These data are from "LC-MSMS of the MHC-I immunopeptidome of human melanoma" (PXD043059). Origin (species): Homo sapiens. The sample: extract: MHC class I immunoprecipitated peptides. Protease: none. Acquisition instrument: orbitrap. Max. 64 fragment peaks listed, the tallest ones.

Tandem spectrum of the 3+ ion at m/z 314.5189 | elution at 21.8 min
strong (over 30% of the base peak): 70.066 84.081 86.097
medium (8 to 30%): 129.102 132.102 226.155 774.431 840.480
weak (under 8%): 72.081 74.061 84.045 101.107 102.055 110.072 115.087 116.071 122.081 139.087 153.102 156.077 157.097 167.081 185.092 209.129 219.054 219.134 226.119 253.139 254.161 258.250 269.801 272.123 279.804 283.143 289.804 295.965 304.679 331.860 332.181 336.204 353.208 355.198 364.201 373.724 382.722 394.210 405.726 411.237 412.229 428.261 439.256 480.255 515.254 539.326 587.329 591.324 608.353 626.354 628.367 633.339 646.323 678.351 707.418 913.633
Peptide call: KPQGKPSSL (secure, 98%)
Elemental formula: C41H72N12O13 | Calculated mass: 940.5342 Da | Error: +0.7 ppm | Matched intensity: 64% | Protein match: Mediator of RNA polymerase II transcription subunit 1 (MED1, Q15648) | Location: 1173-1181 | Protein's organism: Homo sapiens | Residues whose order the peaks leave open: K1-P2, Q3-G4, P6-S7
Labelled peaks: 132.102 (y1), 219.134 (y2), 226.155 (b2), 411.237 (b4), 539.326 (b5), 405.726 (b8^2), 209.129 (b2-NH3), 336.204 (b3-H2O), 394.210 (b4-NH3), 353.208 (b7-H2O^2), 101.107 (a1), 157.097 (internal PS-CO), 167.081 (internal PS-H2O), 185.092 (internal PS), 226.119 (internal PQ), 272.123 (internal PSS), 70.066 (Imm-P), 84.045 (Imm-Q-NH3), 84.081 (Imm-K-NH3), 86.097 (Imm-L/I)